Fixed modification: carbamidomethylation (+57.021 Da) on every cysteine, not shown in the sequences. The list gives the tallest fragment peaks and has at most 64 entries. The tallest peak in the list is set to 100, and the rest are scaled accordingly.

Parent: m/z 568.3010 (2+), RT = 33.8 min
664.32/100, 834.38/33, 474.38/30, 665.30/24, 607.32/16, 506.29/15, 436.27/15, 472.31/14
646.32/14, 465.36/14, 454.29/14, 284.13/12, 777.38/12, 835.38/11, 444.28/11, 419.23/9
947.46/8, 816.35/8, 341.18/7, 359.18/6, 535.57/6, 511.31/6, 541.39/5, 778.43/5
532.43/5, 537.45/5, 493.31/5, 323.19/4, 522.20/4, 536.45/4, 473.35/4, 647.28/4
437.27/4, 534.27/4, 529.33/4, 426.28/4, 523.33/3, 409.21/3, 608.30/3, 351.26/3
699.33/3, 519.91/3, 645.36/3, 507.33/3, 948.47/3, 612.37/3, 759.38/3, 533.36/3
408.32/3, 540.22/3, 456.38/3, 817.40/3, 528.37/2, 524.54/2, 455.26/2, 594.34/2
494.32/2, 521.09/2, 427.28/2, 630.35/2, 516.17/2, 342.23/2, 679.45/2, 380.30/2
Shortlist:
#1 STLGLGTSGGTGK, firm, 99%
PTMs: none | Molecular formula: C46H82N14O19 | Precursor error: -0.5 ppm | Explained intensity: 75% | Residues whose order the peaks leave open: S1-T2, G9-K13
Identified fragments: {"y8": 664.32, "y10": 834.38, "y11^2": 474.38, "y8 isotope": 665.30, "y7": 607.32, "y6": 506.29, "b5": 472.31, "y8-18": 646.32, "y11-18^2": 465.36, "b5-18": 454.29, "b3-18": 284.13, "y9": 777.38, "y10 isotope": 835.38, "a5": 444.28, "y5": 419.23, "y11": 947.46, "b4-18": 341.18, "b4": 359.18, "b6-18": 511.31, "y9 isotope": 778.43, "b5 isotope": 473.35, "b6": 529.33, "y7 isotope": 608.30, "b8-18": 699.33, "y6 isotope": 507.33, "y11 isotope": 948.47, "b7-18": 612.37, "y9-18": 759.38, "b7": 630.35}

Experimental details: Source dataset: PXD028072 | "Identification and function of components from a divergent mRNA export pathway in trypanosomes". The specimen is from Trypanosoma cruzi Dm28c. Protease used: trypsin. Instrument: LTQ Orbitrap XL ETD. Low-resolution MS/MS; allow 0.5 m/z on fragment masses.